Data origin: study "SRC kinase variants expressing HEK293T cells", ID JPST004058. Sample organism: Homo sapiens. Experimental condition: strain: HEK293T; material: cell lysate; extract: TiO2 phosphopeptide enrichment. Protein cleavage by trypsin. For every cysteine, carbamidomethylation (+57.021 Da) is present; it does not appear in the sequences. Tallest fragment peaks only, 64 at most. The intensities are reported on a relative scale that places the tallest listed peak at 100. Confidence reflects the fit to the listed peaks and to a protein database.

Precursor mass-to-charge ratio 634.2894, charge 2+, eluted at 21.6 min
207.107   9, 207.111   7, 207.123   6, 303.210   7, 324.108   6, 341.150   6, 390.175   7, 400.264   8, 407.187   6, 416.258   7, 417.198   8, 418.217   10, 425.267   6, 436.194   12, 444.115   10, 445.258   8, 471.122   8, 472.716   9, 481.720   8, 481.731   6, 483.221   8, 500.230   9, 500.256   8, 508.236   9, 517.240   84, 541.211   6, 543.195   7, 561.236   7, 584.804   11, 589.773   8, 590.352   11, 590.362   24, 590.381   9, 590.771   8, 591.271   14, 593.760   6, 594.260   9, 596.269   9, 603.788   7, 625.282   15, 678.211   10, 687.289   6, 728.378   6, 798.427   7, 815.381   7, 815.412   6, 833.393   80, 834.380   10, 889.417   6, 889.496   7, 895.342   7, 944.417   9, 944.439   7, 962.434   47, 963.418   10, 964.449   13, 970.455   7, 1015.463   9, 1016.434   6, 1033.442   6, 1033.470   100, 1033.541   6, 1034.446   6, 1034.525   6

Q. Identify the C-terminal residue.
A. Lysine, written K.

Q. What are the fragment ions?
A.
* 303.210 = y2 +RK
* 590.362 = y5 +SSL
* 833.393 = y6 +Y[Phospho]
* 417.198 = y6^2
* 962.434 = y7 +E
* 481.720 = y7^2
* 1033.470 = y8 +A
* 517.240 = y8^2
* 590.771 = y9^2 +F
* 678.211 = b5
* 561.236 = b9^2
* 815.381 = y6-H2O
* 944.417 = y7-H2O
* 472.716 = y7-H2O^2
* 1015.463 = y8-H2O
* 1016.434 = y8-NH3
* 508.236 = y8-H2O^2
* 207.111 = a2
* 625.282 = precursor-H2O^2
* 444.115 = int(AEY[Phospho])

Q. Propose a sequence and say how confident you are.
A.
1) SFAEY[Phospho]SSLRK - confident

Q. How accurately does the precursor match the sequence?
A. Theoretical m/z = 634.2896, thus error = -0.3 ppm.

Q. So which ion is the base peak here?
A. Ion y8 is the peak at m/z 1033.470: the last 8 residues (AEYSSLRK), charge 1+.